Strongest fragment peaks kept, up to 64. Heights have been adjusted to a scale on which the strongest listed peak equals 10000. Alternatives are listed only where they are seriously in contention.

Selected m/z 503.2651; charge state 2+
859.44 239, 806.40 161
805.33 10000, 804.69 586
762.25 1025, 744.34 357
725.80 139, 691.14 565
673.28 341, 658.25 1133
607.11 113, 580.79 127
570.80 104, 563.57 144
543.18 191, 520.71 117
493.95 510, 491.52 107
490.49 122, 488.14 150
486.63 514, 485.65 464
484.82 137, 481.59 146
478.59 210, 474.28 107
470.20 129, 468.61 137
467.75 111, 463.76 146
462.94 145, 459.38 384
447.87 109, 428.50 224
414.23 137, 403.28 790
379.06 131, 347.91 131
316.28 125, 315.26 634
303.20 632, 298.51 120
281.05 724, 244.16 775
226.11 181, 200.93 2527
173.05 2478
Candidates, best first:
* SLFDDIAPK (confidence 99%)
PTMs: none
Molecular formula: C46H72N10O15
Calculated monoisotopic mass: 1004.5179 Da
Precursor error: -2.2 ppm
Explained intensity: 74%
Bond coverage: 5 of 8
Protein's organism: Eubacterium maltosivorans
Observed mass: 1004.516 Da
What each peak is:
859.44 239 b8, 806.40 161 y7 M+1
805.33 10000 y7, 804.69 586 ?
762.25 1025 b7, 744.34 357 b7-18
725.80 139 ?, 691.14 565 b6
673.28 341 b6-18, 658.25 1133 y6
607.11 113 ?, 580.79 127 ?
570.80 104 ?, 563.57 144 ?
543.18 191 ?, 520.71 117 ?
493.95 510 ?, 491.52 107 ?
490.49 122 ?, 488.14 150 ?
486.63 514 ?, 485.65 464 ?
484.82 137 ?, 481.59 146 ?
478.59 210 ?, 474.28 107 ?
470.20 129 ?, 468.61 137 ?
467.75 111 ?, 463.76 146 ?
462.94 145 ?, 459.38 384 ?
447.87 109 ?, 428.50 224 ?
414.23 137 ?, 403.28 790 y7^2+
379.06 131 ?, 347.91 131 ?
316.28 125 ?, 315.26 634 y3
303.20 632 ?, 298.51 120 ?
281.05 724 ?, 244.16 775 y2
226.11 181 ?, 200.93 2527 b2
173.05 2478 a2

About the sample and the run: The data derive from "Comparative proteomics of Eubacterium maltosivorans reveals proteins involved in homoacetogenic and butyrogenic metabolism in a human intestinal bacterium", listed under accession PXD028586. The biological source of the sample is Eubacterium maltosivorans. Recorded for this sample: material: cells; time: late exponential phase. Enzyme: trypsin. Instrument used: LTQ Orbitrap. Fragmentation used: CID. Fragment m/z values are accurate only to about 0.5.